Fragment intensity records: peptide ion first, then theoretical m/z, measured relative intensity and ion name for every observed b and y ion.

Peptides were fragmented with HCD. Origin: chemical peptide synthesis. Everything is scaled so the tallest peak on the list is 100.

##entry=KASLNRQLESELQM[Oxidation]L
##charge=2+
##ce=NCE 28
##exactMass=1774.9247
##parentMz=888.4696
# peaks
(279.137 53) <y2>
(407.196 27) <y3>
(520.280 13) <y4>
(628.833 27) <b11 2+>
(685.375 33) <b12 2+>
(736.355 7) <y6>
(749.405 100) <b13 2+>
(822.922 73) <b14 2+>
(911.542 20) <b8>
(1040.585 27) <b9>
(1127.617 13) <b10>
(1256.659 27) <b11>
(1369.743 27) <b12>
(1497.802 7) <b13>

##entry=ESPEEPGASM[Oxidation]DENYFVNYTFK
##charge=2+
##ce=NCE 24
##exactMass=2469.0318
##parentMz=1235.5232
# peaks
(147.113 1) <y1>
(294.181 3) <y2>
(395.229 7) <y3>
(443.177 3) <b4>
(558.292 4) <y4>
(572.220 12) <b5>
(672.335 11) <y5>
(771.404 5) <y6>
(797.331 6) <b8>
(884.363 1) <b9>
(918.472 5) <y7>
(949.917 100) <y16 2+>
(1014.438 8) <y17 2+>
(1081.535 2) <y8>
(1127.486 48) <y19 2+>
(1171.002 1) <y20 2+>
(1195.578 2) <y9>
(1324.621 3) <y10>
(1439.648 3) <y11>
(1586.683 2) <y12>
(1673.715 6) <y13>
(1801.774 1) <y15>
(1898.827 14) <y16>

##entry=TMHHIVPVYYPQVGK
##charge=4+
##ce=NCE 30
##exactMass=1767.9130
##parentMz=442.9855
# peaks
(147.113 14) <y1>
(204.134 20) <y2>
(264.661 39) <y5 2+>
(303.203 40) <y3>
(310.652 2) <b5 2+>
(346.192 8) <y6 2+>
(360.187 22) <b6 2+>
(370.154 5) <b3>
(408.713 55) <b7 2+>
(431.261 12) <y4>
(458.247 20) <b8 2+>
(507.213 16) <b4>
(525.785 5) <y9 2+>
(528.314 100) <y5>
(539.779 9) <b9 2+>
(620.297 28) <b5>
(621.310 13) <b10 2+>
(691.377 10) <y6>
(719.366 65) <b6>
(816.419 3) <b7>
(854.441 3) <y7>
(915.487 36) <b8>
(1078.550 5) <b9>

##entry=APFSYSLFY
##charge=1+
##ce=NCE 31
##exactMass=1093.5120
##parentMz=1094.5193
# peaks
(169.097 62) <b2>
(316.166 89) <b3>
(329.150 46) <y2>
(403.198 100) <b4>
(566.261 58) <b5>
(653.293 65) <b6>
(766.377 37) <b7>

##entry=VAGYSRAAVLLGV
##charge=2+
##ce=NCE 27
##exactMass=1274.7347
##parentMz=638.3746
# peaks
(118.086 9) <y1>
(171.113 28) <b2>
(175.108 46) <y2>
(228.134 4) <b3>
(288.192 38) <y3>
(388.706 9) <b8 2+>
(391.198 1) <b4>
(401.276 12) <y4>
(438.240 28) <b9 2+>
(494.782 36) <b10 2+>
(500.344 2) <y5>
(551.324 6) <b11 2+>
(579.835 5) <b12 2+>
(634.331 2) <b6>
(705.368 7) <b7>
(776.405 18) <b8>
(875.473 63) <b9>
(885.552 6) <y9>
(988.557 100) <b10>
(1101.641 28) <b11>
(1105.636 12) <y11>
(1158.663 9) <b12>
(1176.674 3) <y12>

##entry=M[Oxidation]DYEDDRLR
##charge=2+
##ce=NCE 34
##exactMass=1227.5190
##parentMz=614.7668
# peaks
(175.119 16) <y1>
(263.070 7) <b2>
(280.169 29) <y4 2+>
(288.203 6) <y2>
(337.683 11) <y5 2+>
(402.204 3) <y6 2+>
(426.133 4) <b3>
(444.304 11) <y3>
(483.736 100) <y7 2+>
(541.249 9) <y8 2+>
(555.176 1) <b4>
(559.331 5) <y4>
(670.202 1) <b5>
(674.358 3) <y5>
(803.401 2) <y6>
(941.331 1) <b7>
(966.464 1) <y7>

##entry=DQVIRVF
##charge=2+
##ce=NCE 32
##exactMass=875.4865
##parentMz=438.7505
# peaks
(166.086 27) <y1>
(244.093 54) <b2>
(265.155 4) <y2>
(343.161 4) <b3>
(421.256 25) <y3>
(534.340 81) <y4>
(612.346 5) <b5>
(633.408 100) <y5>
(711.415 2) <b6>

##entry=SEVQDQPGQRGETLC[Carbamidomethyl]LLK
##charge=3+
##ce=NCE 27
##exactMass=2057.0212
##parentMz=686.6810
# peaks
(147.113 6) <y1>
(217.082 71) <b2>
(260.197 5) <y2>
(316.150 15) <b3>
(373.281 2) <y3>
(444.209 5) <b4>
(533.312 2) <y4>
(545.308 3) <y9 2+>
(559.236 3) <b5>
(637.848 5) <y11 2+>
(686.374 100) <y12 2+>
(747.443 2) <y6>
(750.404 34) <y13 2+>
(807.917 77) <y14 2+>
(871.946 86) <y15 2+>
(921.481 60) <y16 2+>
(933.507 2) <y8>

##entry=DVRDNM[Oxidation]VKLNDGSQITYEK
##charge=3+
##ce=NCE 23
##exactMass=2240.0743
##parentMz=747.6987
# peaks
(147.113 40) <y1>
(276.155 20) <y2>
(439.219 20) <y3>
(540.266 20) <y4>
(544.282 80) <b9 2+>
(601.303 40) <b10 2+>
(658.817 100) <b11 2+>
(794.873 20) <b14 2+>
(846.377 60) <b7>
(901.939 20) <b16 2+>
(925.463 60) <y8>
(1040.490 20) <y9>
(1047.992 20) <b18 2+>
(1154.532 60) <y10>
(1267.616 40) <y11>

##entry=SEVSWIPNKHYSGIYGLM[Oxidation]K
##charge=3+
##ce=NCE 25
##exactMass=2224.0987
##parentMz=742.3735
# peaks
(147.113 4) <y1>
(217.082 64) <b2>
(294.148 5) <y2>
(316.150 18) <b3>
(403.182 10) <b4>
(464.254 4) <y4>
(524.263 1) <y9 2+>
(589.262 6) <b5>
(589.801 5) <b10 2+>
(592.792 3) <y10 2+>
(627.317 6) <y5>
(656.840 2) <y11 2+>
(671.333 11) <b11 2+>
(702.346 6) <b6>
(713.861 3) <y12 2+>
(714.849 4) <b12 2+>
(740.401 1) <y6>
(743.360 1) <b13 2+>
(762.387 100) <y13 2+>
(797.423 6) <y7>
(799.902 1) <b14 2+>
(818.929 30) <y14 2+>
(884.455 17) <y8>
(909.944 3) <b16 2+>
(911.969 21) <y15 2+>
(955.485 58) <y16 2+>
(966.486 3) <b17 2+>
(1005.019 26) <y17 2+>
(1040.004 2) <b18 2+>
(1047.518 9) <y9>
(1178.595 1) <b10>
(1184.577 5) <y10>
(1523.767 4) <y13>

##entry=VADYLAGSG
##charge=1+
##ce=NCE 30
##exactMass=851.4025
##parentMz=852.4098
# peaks
(163.071 4) <y2>
(171.113 14) <b2>
(220.093 9) <y3>
(286.140 100) <b3>
(291.130 6) <y4>
(449.203 52) <b4>
(562.287 45) <b5>
(567.277 3) <y6>
(633.324 19) <b6>
(690.346 6) <b7>
(777.378 4) <b8>

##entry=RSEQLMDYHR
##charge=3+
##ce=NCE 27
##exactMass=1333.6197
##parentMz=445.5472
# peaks
(156.593 3) <y2 2+>
(175.119 14) <y1>
(238.124 16) <y3 2+>
(244.140 4) <b2>
(251.124 10) <b4 2+>
(295.638 10) <y4 2+>
(307.666 5) <b5 2+>
(312.178 15) <y2>
(361.158 15) <y5 2+>
(373.183 19) <b3>
(417.700 3) <y6 2+>
(475.241 36) <y3>
(501.242 97) <b4>
(589.767 3) <y9 2+>
(590.268 100) <y4>
(614.326 73) <b5>
(721.309 59) <y5>
(745.366 5) <b6>
(834.393 9) <y6>
(860.393 13) <b7>
(1023.456 2) <b8>

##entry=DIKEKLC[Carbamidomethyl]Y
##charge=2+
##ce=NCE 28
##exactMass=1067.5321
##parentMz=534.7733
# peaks
(182.081 11) <y1>
(229.118 15) <b2>
(342.112 32) <y2>
(357.213 2) <b3>
(420.718 100) <y6 2+>
(444.236 19) <b7 2+>
(455.196 6) <y3>
(477.260 90) <y7 2+>
(486.256 7) <b4>
(583.291 12) <y4>
(614.351 5) <b5>
(712.333 62) <y5>
(727.435 14) <b6>
(840.428 96) <y6>
(887.466 5) <b7>

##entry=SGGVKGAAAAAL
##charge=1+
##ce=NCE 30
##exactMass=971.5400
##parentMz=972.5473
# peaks
(202.082 15) <b3>
(301.151 36) <b4>
(429.246 15) <b5>
(486.267 35) <b6>
(557.304 85) <b7>
(628.341 77) <b8>
(672.404 38) <y8>
(699.378 73) <b9>
(770.416 100) <b10>
(828.494 7) <y10>
(841.453 82) <b11>